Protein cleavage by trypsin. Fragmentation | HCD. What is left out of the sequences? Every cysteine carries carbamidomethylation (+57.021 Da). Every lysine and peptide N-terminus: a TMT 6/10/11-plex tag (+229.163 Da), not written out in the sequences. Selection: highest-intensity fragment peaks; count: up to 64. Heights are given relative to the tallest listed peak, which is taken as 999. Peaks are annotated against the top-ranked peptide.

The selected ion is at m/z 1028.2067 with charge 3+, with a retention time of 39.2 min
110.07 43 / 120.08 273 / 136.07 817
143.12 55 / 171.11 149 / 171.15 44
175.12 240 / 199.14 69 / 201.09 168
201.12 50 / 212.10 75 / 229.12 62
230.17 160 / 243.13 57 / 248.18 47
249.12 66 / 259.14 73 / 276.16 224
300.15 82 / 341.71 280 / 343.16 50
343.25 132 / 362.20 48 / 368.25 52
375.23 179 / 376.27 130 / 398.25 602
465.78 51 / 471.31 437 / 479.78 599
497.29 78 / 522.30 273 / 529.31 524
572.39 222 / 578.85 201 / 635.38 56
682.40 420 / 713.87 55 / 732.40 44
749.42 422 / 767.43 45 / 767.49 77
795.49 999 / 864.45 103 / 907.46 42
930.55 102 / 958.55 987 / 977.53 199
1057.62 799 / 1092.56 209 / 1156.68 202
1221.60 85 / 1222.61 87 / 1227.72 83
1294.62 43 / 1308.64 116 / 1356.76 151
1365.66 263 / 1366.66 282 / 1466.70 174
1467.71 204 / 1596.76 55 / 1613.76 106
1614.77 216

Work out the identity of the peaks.
795.49 -> b5+; 958.55 -> b6+; 136.07 -> immonium Y; 1057.62 -> b7+; 471.31 -> b2+; 749.42 -> y6+; 682.40 -> b4+; 1366.66 -> y12+ isotope; 522.30 -> y4+; 120.08 -> immonium F; 1365.66 -> y12+; 175.12 -> y1+; 276.16 -> y2+; 1092.56 -> y9+; 1467.71 -> y13+ isotope; 1156.68 -> b8+; 977.53 -> y8+; 375.23 -> y3+; 1466.70 -> y13+; 201.09 -> int. AE; 230.17 -> cleaved tag; 1356.76 -> b10+; 171.11 -> int. VA; 343.25 -> b1+; 1308.64 -> y11+; 1613.76 -> y14+; 864.45 -> y7+; 930.55 -> a6+; 1222.61 -> y10+ isotope; 1221.60 -> y10+; 1227.72 -> b9+; 300.15 -> int. VAE; 767.49 -> a5+; 212.10 -> int. PN; 259.14 -> y2-NH3+; 199.14 -> int. VV; 249.12 -> int. FT; 229.12 -> int. DL; 243.13 -> int. EL; 635.38 -> y5+; 143.12 -> int. VA-CO; 343.16 -> int. LDN; 201.12 -> int. VT; 362.20 -> int. YVV; 732.40 -> y6-NH3+; 171.15 -> int. VV-CO

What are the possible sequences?
* LQPNLYVVAELFTGSEDLDNIFVTR (0.99)

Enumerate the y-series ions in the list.
y1, y2, y3, y4, y5, y6, y7, y8, y9, y10, y11, y12, y13 and y14.

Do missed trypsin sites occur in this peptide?
None.

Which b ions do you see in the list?
b1, b2, b4, b5, b6, b7, b8, b9 and b10.

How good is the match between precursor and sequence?
m/z (calc) = 1028.2148; error = -7.9 ppm.